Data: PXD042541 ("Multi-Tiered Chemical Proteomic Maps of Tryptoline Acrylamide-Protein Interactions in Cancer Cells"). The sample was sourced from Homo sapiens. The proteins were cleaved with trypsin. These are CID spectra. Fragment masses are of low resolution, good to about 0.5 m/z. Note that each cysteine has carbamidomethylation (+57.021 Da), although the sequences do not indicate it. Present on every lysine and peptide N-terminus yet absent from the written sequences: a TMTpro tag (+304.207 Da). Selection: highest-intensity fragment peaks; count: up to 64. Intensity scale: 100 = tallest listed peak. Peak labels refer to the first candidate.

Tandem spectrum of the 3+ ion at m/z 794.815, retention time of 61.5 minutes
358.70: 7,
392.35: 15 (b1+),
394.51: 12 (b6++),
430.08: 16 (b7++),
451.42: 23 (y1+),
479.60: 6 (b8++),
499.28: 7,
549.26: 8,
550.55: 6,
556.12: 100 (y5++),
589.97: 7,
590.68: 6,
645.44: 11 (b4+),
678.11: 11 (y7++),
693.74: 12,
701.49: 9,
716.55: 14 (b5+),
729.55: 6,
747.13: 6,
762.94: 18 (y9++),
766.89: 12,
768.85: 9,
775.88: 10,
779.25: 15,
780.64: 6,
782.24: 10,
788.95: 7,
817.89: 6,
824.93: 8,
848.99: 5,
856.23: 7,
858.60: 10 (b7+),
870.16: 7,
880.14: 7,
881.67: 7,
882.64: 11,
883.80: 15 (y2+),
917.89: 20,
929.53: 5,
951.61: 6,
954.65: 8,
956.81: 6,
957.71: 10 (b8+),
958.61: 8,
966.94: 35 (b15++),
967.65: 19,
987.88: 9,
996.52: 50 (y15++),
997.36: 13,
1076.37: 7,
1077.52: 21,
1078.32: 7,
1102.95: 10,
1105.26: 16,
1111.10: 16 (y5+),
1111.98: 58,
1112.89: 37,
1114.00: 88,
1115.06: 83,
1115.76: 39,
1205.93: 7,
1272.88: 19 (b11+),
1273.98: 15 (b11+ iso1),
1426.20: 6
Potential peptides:
  SPGVAAAVAEDGGLKK [almost certain, 99%]
Modified residues: only the fixed ones | Calculated mass: 2381.4100 Da | Matched intensity: 37% | Protein: DCN1-like protein 5 (DCUN1D5, Q9BTE7) | Position in protein: 9-24 | Neutral mass: 2381.423 Da | Stretches of unproven order: P2-V4, E10-D11, G12-L14